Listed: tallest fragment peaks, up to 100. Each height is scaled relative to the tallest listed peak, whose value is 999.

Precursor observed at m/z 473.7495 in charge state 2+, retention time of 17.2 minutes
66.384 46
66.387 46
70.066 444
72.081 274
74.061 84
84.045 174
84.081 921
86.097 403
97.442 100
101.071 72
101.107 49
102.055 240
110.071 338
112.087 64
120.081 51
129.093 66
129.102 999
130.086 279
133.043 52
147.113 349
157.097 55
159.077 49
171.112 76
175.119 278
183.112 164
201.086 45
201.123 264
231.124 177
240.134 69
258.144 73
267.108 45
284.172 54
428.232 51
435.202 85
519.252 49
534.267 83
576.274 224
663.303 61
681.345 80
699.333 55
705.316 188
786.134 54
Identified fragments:
m/z 147.11: y(1)
m/z 435.20: y(3)
m/z 534.27: y(4)
m/z 681.35: y(5)
m/z 129.10: y(1)-H2O
m/z 130.09: y(1)-NH3
m/z 258.14: y(2)-NH3
m/z 101.11: a(1)
m/z 72.08: imm V
m/z 84.05: imm Q-NH3
m/z 84.08: imm K-NH3
m/z 101.07: imm Q
m/z 110.07: imm H
m/z 120.08: imm F
m/z 133.04: imm C(cam)
What it could be:
1. KHFVC[+57.0215]QK [98%]
Formula: C42H67N13O10S
Precursor error: -1.1 ppm
Cleavages seen: 4 of 6
Taxon: Mus musculus
Residues the ladder does not order: K1-H2, C5-Q6

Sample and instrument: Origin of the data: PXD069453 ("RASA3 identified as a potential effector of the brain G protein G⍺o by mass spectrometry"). Source species: Mus musculus. Sample conditions: material: whole brain lysate immunoprecipitate; treatment: anti-Gαo IP, GTPγS; dose: 100 µM nucleotide; extract: gel plug in-gel tryptic digest. The protein sample was treated with trypsin for digestion. The experiment used Q Exactive Plus as its mass spectrometer.